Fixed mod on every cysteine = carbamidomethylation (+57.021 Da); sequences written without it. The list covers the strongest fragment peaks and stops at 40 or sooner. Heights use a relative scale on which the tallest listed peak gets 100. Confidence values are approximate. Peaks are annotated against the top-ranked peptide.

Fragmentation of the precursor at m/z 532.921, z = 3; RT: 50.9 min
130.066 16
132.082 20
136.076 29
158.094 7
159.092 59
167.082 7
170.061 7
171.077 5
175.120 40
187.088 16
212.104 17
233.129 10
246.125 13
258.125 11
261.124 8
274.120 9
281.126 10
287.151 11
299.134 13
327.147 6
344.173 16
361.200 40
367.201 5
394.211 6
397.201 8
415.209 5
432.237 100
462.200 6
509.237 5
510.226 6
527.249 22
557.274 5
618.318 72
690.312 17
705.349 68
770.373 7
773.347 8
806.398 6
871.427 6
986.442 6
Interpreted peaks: y1 +R 175.120 | y2 +W 361.200 | y3 +A 432.237 | y4 +W 618.318 | y5 +S 705.349 | y6 +T 806.398 | b2 +YP 261.124 | b4 +NS 462.200 | b6 +LD 690.312 | y1-NH3 158.094 | y2-NH3 344.173 | y3-NH3 415.209 | b5-H2O 557.274 | b7-H2O 773.347 | a2 233.129 | p-NH3 3+ 527.249 | internal-PN 212.104 | internal-SW-CO 246.125 | internal-WA 258.125 | internal-SW 274.120 | internal-PNS-H2O 281.126 | internal-PNS 299.134 | imm(Y) 136.076 | imm(W) 159.092
Likeliest peptide: YPNSLDTTSWAWR
Confidence in the match: 0.99
PTMs: none
Intensity explained: 81%
Backbone bonds with an ion: 9 of 12
Taxon: Homo sapiens
Precursor neutral mass: 1595.741 Da

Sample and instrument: The material is from Homo sapiens. Digested with trypsin. Fragmented by HCD.